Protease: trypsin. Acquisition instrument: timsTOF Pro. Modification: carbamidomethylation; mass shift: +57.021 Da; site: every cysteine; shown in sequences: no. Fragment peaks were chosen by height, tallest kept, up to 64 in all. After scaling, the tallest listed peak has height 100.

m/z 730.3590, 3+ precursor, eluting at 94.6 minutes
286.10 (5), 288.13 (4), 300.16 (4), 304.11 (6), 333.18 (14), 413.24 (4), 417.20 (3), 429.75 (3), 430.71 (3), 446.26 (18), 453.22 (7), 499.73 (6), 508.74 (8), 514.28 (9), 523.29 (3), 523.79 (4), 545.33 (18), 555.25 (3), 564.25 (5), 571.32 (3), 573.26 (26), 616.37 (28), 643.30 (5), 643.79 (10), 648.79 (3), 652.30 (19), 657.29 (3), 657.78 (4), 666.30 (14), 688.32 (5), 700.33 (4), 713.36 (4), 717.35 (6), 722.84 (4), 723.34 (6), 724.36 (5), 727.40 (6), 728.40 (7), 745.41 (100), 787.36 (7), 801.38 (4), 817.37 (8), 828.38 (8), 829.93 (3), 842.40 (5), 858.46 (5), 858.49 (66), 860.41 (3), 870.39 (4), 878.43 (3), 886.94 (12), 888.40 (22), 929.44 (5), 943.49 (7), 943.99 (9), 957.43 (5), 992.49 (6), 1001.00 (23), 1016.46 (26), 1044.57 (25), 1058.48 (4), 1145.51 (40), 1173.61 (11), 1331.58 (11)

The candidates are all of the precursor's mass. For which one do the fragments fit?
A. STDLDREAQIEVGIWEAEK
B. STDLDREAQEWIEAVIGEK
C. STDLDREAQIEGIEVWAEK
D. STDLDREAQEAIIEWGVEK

Answer: B
Matched b and y fragment ions: 11 for A, 25 for B, 11 for C and 14 for D.

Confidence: 0.99
Fragment annotation: 286.10 -> b3-H2O, 300.16 -> int EAV, 304.11 -> b3, 333.18 -> y3, 413.24 -> int IEAV, 417.20 -> b4, 429.75 -> y8^2+, 446.26 -> y4, 499.73 -> b9-H2O^2+, 508.74 -> b9^2+, 514.28 -> y9-NH3^2+, 545.33 -> y5, 564.25 -> b10-H2O^2+, 573.26 -> b10^2+, 616.37 -> y6, 657.29 -> b11-H2O^2+, 657.78 -> b11-NH3^2+, 666.30 -> b11^2+, 688.32 -> b6, 722.84 -> b12^2+, 723.34 -> b12^2+ M+1, 724.36 -> precursor-H2O^3+, 727.40 -> y7-H2O, 745.41 -> y7, 787.36 -> b13^2+, 817.37 -> b7, 858.49 -> y8, 860.41 -> a8, 870.39 -> b8-H2O, 878.43 -> y15-NH3^2+, 886.94 -> y15^2+, 888.40 -> b8, 943.49 -> y16^2+, 943.99 -> y16^2+ M+1, 992.49 -> y17-NH3^2+, 1001.00 -> y17^2+, 1016.46 -> b9, 1044.57 -> y9, 1145.51 -> b10, 1173.61 -> y10, 1331.58 -> b11